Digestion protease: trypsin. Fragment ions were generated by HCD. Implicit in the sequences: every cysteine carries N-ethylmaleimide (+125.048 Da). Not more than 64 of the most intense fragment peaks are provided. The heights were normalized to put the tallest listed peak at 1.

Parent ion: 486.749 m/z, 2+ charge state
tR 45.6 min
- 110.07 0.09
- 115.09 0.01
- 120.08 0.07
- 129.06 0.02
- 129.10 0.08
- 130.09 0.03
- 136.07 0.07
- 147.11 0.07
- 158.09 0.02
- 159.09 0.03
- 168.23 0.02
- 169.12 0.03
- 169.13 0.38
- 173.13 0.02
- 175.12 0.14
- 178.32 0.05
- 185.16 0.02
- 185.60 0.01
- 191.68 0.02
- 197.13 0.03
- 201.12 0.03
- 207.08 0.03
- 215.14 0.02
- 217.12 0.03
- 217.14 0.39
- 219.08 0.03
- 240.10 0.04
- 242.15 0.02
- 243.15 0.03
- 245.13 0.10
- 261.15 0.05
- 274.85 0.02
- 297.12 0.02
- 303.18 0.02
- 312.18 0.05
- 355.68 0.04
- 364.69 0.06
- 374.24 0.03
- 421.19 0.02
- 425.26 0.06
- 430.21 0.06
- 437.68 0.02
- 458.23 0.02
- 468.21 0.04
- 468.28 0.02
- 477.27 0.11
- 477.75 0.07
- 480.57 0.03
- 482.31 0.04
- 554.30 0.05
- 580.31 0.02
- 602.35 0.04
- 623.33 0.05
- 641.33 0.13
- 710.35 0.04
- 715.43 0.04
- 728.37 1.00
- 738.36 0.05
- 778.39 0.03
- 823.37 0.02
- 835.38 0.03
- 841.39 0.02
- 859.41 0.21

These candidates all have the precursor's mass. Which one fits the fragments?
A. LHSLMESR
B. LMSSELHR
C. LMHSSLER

B, LMSSELHR.

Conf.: confident, 99%
Assigned peaks: 110.07 H immonium, 158.09 y_1-NH3, 175.12 y_1, 217.14 a_2, 219.08 internal MS, 245.13 b_2, 312.18 y_2, 355.68 y_6-H2O++, 364.69 y_6++, 425.26 y_3, 430.21 y_7++, 477.75 precursor-H2O++, 554.30 y_4, 641.33 y_5, 710.35 y_6-H2O, 728.37 y_6, 841.39 y_7-H2O, 859.41 y_7